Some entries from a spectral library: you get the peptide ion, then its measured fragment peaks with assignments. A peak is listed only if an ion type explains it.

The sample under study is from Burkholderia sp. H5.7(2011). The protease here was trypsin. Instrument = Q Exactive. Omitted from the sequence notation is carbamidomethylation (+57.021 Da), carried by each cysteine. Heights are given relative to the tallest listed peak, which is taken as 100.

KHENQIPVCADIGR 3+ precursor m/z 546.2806
175.119,25 = y1
310.644,14 = b5-NH3(2+)
345.224,30 = y3
444.227,22 = y8(2+)
460.253,10 = y4
531.291,19 = y5
620.279,13 = b5-NH3
637.306,24 = b5
691.317,59 = y6
750.393,20 = b6
790.394,22 = y7
887.443,100 = y8
How sure: 99%

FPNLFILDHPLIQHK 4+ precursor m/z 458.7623
129.102,14 = y1-H2O
147.113,14 = y1
212.104,58 = internal PN
245.129,17 = b2
253.095,36 = internal DH
266.162,14 = y2-H2O
284.174,13 = y2
325.186,57 = internal PNL
341.161,11 = b3-H2O
359.172,57 = b3
366.178,32 = internal LDH
436.758,40 = y7(2+)
444.264,61 = a4
472.257,95 = b4
494.272,11 = y8(2+)
550.814,50 = y9(2+)
591.326,19 = a5
607.359,37 = y10(2+)
619.325,16 = b5
735.453,100 = y6
How sure: 99%

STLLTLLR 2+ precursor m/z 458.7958
74.060,2 = imm T
86.097,100 = imm L/I
158.092,2 = y1-NH3
161.092,26 = a2
171.076,15 = b2-H2O
175.119,20 = y1
187.144,9 = internal TL-CO
189.087,28 = b2
197.127,2 = internal TL-H2O
199.180,16 = internal LL-CO
215.138,5 = internal TL
227.174,6 = internal LL
271.176,5 = y2-NH3
284.160,36 = b3-H2O
288.202,6 = y2
299.208,2 = y5-H2O(2+)
302.169,7 = b3
310.212,2 = internal TLL-H2O
328.221,5 = internal TLL
355.748,5 = y6-H2O(2+)
401.288,13 = y3
502.334,85 = y4
597.406,5 = y5-H2O
615.417,84 = y5
710.490,2 = y6-H2O
728.502,60 = y6
How sure: 99%

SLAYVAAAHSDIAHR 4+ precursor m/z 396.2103
110.072,58 = imm H
115.087,7 = internal AA-CO
136.076,58 = imm Y
143.082,7 = internal AA
143.118,14 = internal VA-CO
157.134,100 = internal LA-CO
171.113,17 = internal VA
173.129,8 = a2
175.119,43 = y1
185.129,24 = internal LA
201.124,12 = b2
209.103,12 = internal AH
242.150,12 = internal VAA
280.140,6 = internal AAH
312.178,8 = y2
351.177,8 = internal AAAH
383.215,13 = y3
409.207,18 = y7-H2O(2+)
418.211,46 = y7(2+)
444.727,7 = y8-H2O(2+)
453.731,19 = y8(2+)
480.241,7 = y9-H2O(2+)
489.248,18 = y9(2+)
496.300,25 = y4
515.764,11 = y10-H2O(2+)
524.769,50 = y10(2+)
574.302,35 = y11(2+)
611.328,16 = y5
698.359,70 = y6
835.420,28 = y7
906.458,13 = y8
977.500,9 = y9
How sure: 99%